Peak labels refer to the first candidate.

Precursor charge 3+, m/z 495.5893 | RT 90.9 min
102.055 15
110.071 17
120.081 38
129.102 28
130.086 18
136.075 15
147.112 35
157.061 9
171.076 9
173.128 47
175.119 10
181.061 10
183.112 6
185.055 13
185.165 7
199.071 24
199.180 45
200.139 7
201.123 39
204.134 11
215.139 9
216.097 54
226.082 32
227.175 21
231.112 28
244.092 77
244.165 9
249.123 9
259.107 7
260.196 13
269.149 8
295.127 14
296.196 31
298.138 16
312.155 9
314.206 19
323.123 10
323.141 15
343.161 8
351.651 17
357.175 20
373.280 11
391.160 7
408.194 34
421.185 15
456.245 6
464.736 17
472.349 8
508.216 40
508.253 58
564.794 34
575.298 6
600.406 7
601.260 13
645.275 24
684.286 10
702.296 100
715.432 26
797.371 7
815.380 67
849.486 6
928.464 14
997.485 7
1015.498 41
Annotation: {"147.112": "y1 +K", "204.134": "y2 +G", "421.185": "y4 +GC(+57.02)", "508.216": "y5 +S", "645.275": "y6 +H", "323.141": "y6++", "702.296": "y7 +G", "351.651": "y7++", "815.380": "y8 +I", "408.194": "y8++", "928.464": "y9 +I", "464.736": "y9++", "1015.498": "y10 +S", "508.253": "y10++", "564.794": "y11++ +I", "244.092": "b2 +NE", "357.175": "b3 +I", "129.102": "y1-H2O", "130.086": "y1-NH3", "684.286": "y7-H2O", "797.371": "y8-H2O", "997.485": "y10-H2O", "226.082": "b2-H2O", "216.097": "a2", "173.128": "IS-CO internal", "183.112": "IS-H2O internal", "199.180": "II-CO internal", "201.123": "IS internal", "227.175": "II internal", "296.196": "IIS-H2O internal", "314.206": "IIS internal", "102.055": "Imm-E", "110.071": "Imm-H"}
Sequence: NEIISIIGHSGC(+57.02)GK 99%
Modified residues: carbamidomethylation on C12; Molecular formula: C62H105N19O21S; Precursor error: +0.5 ppm; Bonds covered: 11 of 13; Measured neutral mass: 1483.746 Da

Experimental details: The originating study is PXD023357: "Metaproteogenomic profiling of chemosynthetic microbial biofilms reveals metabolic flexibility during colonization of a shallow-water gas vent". Recorded for this sample: organism: microbial mat metagenome (Epsilon- and Gammaproteobacteria); material: filamentous microbial biofilm; setting: shallow-water marine gas vent, about 3 m depth; extract: total protein, Laemmli buffer and urea, in-gel trypsin digest; method: label-free nanoLC-MS/MS, C18, Q Exactive HF, data-dependent acquisition. Proteins were digested with trypsin.